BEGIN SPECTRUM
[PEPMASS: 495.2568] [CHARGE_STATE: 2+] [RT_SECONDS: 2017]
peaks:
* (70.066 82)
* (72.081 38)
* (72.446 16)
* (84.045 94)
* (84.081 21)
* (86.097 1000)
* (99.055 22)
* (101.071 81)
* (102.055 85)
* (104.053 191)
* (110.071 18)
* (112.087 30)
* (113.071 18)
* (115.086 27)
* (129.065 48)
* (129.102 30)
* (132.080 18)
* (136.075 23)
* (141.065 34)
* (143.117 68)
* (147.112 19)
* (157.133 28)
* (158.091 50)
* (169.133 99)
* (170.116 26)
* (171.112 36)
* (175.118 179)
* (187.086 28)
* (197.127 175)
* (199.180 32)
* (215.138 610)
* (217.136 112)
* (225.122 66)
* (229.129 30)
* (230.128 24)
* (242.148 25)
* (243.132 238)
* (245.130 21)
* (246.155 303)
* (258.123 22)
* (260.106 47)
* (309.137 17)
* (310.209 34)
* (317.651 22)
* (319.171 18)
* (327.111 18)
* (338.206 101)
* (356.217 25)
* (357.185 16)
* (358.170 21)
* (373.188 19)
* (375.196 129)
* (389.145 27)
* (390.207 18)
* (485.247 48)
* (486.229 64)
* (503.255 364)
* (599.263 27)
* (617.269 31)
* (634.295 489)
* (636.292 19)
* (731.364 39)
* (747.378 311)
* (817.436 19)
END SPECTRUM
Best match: ELLMQEAR, probability 99%
Formula: C41H72N12O14S
Monoisotopic mass: 988.5012 Da
Bonds covered: 6 of 7
Neutral mass: 988.499 Da
Order taken from the database: E1-L2
Fragment assignments:
* 84.045 = imm. E-H2O
* 86.097 = imm. L/I
* 101.071 = imm. Q
* 102.055 = a1
* 104.053 = imm. M
* 112.087 = imm. R-NH3
* 158.091 = y1-NH3
* 175.118 = y1
* 215.138 = a2
* 217.136 = int(LM-CO)
* 225.122 = b2-H2O
* 229.129 = y2-NH3
* 243.132 = b2
* 245.130 = int(LM)
* 246.155 = y2
* 260.106 = int(MQ)
* 309.137 = y5-NH3^2
* 317.651 = y5^2
* 338.206 = b3-H2O
* 356.217 = b3
* 357.185 = y3-H2O
* 358.170 = y3-NH3
* 373.188 = int(LMQ)
* 375.196 = y3
* 389.145 = int(MQE)
* 485.247 = y4-H2O
* 486.229 = y4-NH3
* 503.255 = y4
* 617.269 = y5-NH3
* 634.295 = y5
* 747.378 = y6

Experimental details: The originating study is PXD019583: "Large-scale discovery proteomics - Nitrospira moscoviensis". Origin (species): Nitrospira moscoviensis. Sample details: run type: fraction series; strain: M-1; genome: NZ_CP011801.1; material: cells; medium: NOB mineral salts medium with nitrite; setting: membrane bioreactor, steady state; extract: soluble protein fraction, high pH reversed-phase fractionated; fraction: high pH fraction 2. Proteins were cut into peptides with trypsin. The mass spectrometer was Q Exactive.